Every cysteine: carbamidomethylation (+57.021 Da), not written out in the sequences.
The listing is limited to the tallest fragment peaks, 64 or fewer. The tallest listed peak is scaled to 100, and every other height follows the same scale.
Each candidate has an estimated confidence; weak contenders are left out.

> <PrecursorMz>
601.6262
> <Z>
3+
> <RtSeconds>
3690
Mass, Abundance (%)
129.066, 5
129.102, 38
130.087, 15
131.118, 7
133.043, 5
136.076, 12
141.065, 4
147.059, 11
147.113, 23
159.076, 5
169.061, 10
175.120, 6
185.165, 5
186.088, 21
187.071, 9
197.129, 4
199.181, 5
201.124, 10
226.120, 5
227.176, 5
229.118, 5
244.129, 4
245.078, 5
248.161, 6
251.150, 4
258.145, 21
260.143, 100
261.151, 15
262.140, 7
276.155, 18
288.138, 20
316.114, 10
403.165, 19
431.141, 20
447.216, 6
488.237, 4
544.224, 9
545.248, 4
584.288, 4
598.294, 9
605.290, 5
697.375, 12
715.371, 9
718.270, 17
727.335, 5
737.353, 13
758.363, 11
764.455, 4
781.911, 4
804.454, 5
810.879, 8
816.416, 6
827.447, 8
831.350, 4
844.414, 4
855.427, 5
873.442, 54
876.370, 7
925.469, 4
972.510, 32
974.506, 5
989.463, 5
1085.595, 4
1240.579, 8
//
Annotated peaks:
y1	147.11
y2	276.16
y4	488.24
y6	715.37
y7	816.42
y8	873.44
y9	972.51
y10	1085.60
y14^2	758.36
b2	288.14
b3	403.17
b6	718.27
b7	831.35
y1-H2O	129.10
y1-NH3	130.09
y2-H2O	258.15
y8-H2O	855.43
a1	147.06
a2	260.14
internal GT-H2O	141.07
internal GT	159.08
internal DA	187.07
internal LD-CO	201.12
internal LD	229.12
internal ED	245.08
internal DAE	316.11
internal DAED	431.14
Best hit: (+43.01)-MLDAEDIVGTARPDEK [0.85]; another sequence or form [0.15]
Monoisotopic mass: 1801.8516 Da; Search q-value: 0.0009; Taxon: Homo sapiens; Observed mass: 1801.857 Da; Order taken from the database: M1-L2, A4-D6, A11-R12, P13-D14

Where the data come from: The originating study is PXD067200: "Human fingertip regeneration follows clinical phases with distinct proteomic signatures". Organism: Homo sapiens. Experimental condition: material: wound fluid; clinical group: fingertip amputation wound; treatment: silicone finger cap. The sample was digested using trypsin. Run on Q Exactive HF.